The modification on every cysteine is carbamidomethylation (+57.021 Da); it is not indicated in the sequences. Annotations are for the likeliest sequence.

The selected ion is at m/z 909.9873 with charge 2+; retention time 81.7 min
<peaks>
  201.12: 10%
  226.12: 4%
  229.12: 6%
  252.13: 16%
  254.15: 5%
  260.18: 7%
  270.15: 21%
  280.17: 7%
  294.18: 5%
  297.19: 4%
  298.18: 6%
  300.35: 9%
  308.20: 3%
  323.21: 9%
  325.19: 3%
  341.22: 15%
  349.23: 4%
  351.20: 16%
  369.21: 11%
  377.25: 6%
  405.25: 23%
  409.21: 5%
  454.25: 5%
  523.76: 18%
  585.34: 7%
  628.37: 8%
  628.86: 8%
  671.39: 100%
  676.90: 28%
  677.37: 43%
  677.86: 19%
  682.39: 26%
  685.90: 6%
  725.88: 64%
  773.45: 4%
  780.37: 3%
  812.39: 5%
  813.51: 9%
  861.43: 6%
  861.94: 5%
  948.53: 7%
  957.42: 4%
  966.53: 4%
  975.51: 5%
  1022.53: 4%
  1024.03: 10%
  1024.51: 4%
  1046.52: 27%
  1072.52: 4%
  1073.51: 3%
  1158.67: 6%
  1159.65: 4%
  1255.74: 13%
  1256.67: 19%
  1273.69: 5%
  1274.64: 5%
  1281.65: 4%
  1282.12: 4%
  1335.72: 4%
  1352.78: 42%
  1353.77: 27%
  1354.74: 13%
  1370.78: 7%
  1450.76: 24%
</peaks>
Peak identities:
m/z 201.12: int(TV)
m/z 226.12: int(PQ)
m/z 252.13: b3-18
m/z 270.15: b3
m/z 280.17: int(PTV-18)
m/z 294.18: int(VPP)
m/z 298.18: int(PTV)
m/z 308.20: int(PPL)
m/z 341.22: a4
m/z 349.23: y3
m/z 351.20: b4-18
m/z 369.21: b4
m/z 405.25: int(PPPL)
m/z 523.76: y9^2
m/z 628.37: y12-98^2
m/z 671.39: y6
m/z 676.90: y13-98^2
m/z 725.88: y13^2
m/z 773.45: b8
m/z 1046.52: y9
m/z 1158.67: y11-98
m/z 1352.78: y13-98
m/z 1450.76: y13
Match: APTVPPPLPPT[Phospho]PPQPAR[Label:13C(6)]
Est. probability: 90%
Modifications: phosphorylation on T11 and a heavy SILAC label on R17; Formula: C75[13C]6H130N21O24P; Precursor mass error: +3.5 ppm; Cleavages seen: 5 of 16; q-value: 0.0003; Protein match: SH3 domain-binding protein 1 (SH3BP1, Q9Y3L3); Protein positions: 616-632; Protein's organism: Homo sapiens; Order not shown by the fragments: A1-T3, P5-L8, P9-T11, P12-Q14, P15-R17

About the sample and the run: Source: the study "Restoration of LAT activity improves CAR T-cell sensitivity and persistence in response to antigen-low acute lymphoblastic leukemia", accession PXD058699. organism=Homo sapiens. Peptides were generated by digestion with trypsin. Mass spectrometer: Q Exactive HF-X. Fragmentation method: HCD.